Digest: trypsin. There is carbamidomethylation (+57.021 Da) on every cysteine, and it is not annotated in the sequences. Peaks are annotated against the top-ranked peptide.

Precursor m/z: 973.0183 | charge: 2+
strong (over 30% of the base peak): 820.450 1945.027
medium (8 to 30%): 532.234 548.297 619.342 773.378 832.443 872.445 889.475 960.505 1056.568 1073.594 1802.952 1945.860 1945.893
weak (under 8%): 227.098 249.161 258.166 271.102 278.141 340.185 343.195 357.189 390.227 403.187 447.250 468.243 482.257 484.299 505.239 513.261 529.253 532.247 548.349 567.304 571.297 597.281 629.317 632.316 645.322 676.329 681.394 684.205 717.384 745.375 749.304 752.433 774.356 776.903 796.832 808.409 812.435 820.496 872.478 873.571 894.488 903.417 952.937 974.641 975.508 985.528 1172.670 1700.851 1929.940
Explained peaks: y_4+ at 390.227, y_5+ +G at 447.250, y_6+ +T at 548.297, y_7+ +A at 619.342, y_9+ +NV at 832.443, y_10+ +G at 889.475, y_11+ +A at 960.505, y_12+ +I at 1073.594, y_13+ +V at 1172.670, y_17++ at 820.450, y_18+ +Y at 1802.952, b_5+ at 532.234, b_6+ +L at 645.322, b_7+ +Q at 773.378, b_8+ +V at 872.445, b_9+ +I at 985.528, b_10+ +A at 1056.568, p+ at 1945.027, internal PEL at 340.185, internal PELQ at 468.243
Best hit: AAYPELQVIAGNVATGAATK
Certainty: secure, 99%
Chemical formula: C86H141N23O28 | Bonds covered: 13 of 19